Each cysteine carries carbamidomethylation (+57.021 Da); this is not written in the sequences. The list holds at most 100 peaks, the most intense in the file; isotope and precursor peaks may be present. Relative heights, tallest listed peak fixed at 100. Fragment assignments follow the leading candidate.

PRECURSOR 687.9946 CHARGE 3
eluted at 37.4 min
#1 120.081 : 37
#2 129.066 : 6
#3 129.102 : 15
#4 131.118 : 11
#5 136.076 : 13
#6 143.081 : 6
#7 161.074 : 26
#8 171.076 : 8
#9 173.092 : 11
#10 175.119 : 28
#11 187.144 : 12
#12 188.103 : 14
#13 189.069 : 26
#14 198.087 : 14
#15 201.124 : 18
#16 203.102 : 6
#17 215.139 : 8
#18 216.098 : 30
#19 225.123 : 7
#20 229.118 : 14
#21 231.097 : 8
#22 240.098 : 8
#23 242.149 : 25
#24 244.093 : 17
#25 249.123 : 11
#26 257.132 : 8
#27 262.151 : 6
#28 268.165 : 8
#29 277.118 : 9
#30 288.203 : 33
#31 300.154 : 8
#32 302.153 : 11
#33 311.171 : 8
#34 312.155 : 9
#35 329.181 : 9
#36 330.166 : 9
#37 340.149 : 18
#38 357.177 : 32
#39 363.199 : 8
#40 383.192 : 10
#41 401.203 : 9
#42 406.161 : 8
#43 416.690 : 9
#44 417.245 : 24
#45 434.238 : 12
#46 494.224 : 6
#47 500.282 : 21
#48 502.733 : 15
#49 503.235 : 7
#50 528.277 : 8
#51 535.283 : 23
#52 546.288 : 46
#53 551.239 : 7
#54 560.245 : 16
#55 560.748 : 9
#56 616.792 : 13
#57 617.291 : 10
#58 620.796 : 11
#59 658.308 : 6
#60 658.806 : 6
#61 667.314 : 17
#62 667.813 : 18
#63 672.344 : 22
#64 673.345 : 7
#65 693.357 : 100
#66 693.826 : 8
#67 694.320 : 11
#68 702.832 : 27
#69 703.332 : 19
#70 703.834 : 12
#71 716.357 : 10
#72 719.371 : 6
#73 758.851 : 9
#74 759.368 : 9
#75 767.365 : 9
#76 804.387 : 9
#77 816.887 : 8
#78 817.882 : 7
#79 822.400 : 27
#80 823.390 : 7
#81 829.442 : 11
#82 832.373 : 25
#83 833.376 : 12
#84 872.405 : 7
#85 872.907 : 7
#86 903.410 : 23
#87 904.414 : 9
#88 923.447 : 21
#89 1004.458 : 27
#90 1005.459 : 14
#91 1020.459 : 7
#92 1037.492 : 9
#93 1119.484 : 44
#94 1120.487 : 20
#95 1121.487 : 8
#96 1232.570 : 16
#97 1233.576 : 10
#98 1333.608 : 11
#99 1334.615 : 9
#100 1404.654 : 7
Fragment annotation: a_2 (161.074), y_1 (175.119), b_2 (189.069), y_2 (262.151), DIA internal (300.154), b_3 (302.153), TLD-H2O internal (312.155), TLD internal (330.166), LQD internal (357.177), y_3 (363.199), DIAT internal (401.203), y_7++ (416.690), y_4 (434.238), y_9-NH3++ (494.224), y_9++ (502.733), y_9++ isotope (503.235), y_5 (535.283), y_10-H2O++ (551.239), y_10++ (560.245), y_10++ isotope (560.748), y_11++ (616.792), y_11++ isotope (617.291), y_12-H2O++ (658.308), y_12-H2O++ isotope (658.806), y_12++ (667.314), y_12++ isotope (667.813), y_6 (672.344), y_6 isotope (673.345), y_13-H2O++ (693.826), y_13-NH3++ (694.320), y_13++ (702.832), y_13++ isotope (703.332), y_13++ 2nd isotope (703.834), y_14++ (759.368), y_15++ (816.887), y_7 (832.373), y_7 isotope (833.376), y_16-NH3++ (872.405), y_16-NH3++ isotope (872.907), y_8 (903.410), y_8 isotope (904.414), y_9 (1004.458), y_9 isotope (1005.459), y_10 (1119.484), y_10 isotope (1120.487), y_10 2nd isotope (1121.487), y_11 (1232.570), y_11 isotope (1233.576), y_12 (1333.608), y_12 isotope (1334.615), y_13 (1404.654)
Top candidate: GMLQDIATLDTACHTATSR
How sure: 0.99
Monoisotopic mass: 2060.9619 Da
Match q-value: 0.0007
Stretches of unproven order: G1-M2
Apparently also in the isolation window: NTLKFDKDYDFEQANTEFEELR, 4+, precursor 688.82. Ions: b_2 (216.098), y_2 (288.203), b_3 (329.181), y_3 (417.245), y_4 (546.288), y_5 (693.357), b_6 (719.371), y_6 (822.400), y_7 (923.447), y_8 (1037.492)

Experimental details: Peptides were generated by digestion with trypsin. Instrument = Orbitrap Fusion.